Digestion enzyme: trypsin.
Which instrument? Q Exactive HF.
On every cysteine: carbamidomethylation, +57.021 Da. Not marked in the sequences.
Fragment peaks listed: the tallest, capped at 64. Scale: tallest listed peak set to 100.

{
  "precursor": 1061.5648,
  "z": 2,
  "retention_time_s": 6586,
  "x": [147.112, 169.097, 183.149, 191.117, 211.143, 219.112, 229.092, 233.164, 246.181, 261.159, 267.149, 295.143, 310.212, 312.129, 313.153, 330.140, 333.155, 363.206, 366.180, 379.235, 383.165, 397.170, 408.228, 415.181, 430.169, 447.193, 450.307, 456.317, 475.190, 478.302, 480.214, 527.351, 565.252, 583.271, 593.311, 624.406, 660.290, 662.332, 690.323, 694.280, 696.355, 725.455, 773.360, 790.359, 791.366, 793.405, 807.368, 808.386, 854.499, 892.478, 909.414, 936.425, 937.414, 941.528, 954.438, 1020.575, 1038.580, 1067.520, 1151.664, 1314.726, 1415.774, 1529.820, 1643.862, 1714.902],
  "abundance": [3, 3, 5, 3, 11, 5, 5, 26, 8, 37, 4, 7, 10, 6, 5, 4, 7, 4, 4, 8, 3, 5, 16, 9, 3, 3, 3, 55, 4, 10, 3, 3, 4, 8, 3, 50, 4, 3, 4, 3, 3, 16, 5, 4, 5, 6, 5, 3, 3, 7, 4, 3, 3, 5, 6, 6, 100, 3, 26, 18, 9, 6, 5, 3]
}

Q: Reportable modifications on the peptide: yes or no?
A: Nope.

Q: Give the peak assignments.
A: y1 at 147.112; y2 at 246.181; y4 at 456.317; y5 at 527.351; y6 at 624.406; y7 at 725.455; y8 at 854.499; y9 at 941.528; y10 at 1038.580; y11 at 1151.664; y12 at 1314.726; y13 at 1415.774; y14 at 1529.820; y15 at 1643.862; y16 at 1714.902; b2 at 261.159; b3 at 408.228; b5 at 593.311; y10-H2O at 1020.575; b6-NH3 at 690.323; b7-NH3 at 791.366; b8-NH3 at 954.438; b9-NH3 at 1067.520; a2 at 233.164; internal PA at 169.097; internal LP-CO at 183.149; internal FA-CO at 191.117; internal LP at 211.143; internal FA at 219.112; internal NN at 229.092; internal FF-CO at 267.149; internal FF at 295.143; internal PLV at 310.212; internal NNT-H2O at 312.129; internal NNT at 330.140; internal FAN at 333.155; internal FFA at 366.180; internal PAPL at 379.235; internal PSET at 415.181; internal PAPLV at 478.302; internal PSETPA at 583.271

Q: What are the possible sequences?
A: IFFANNTYLPSETPAPLVK - secure, 99%

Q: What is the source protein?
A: Lipoxygenase (LOC100803358, B3TDK9), residues 159 to 177; the same sequence is also encoded elsewhere (other genes: 2).

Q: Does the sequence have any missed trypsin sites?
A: None.

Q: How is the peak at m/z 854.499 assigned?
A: The ion observed at m/z 854.499 is y8. It represents the last 8 residues (ETPAPLVK), charge 1+.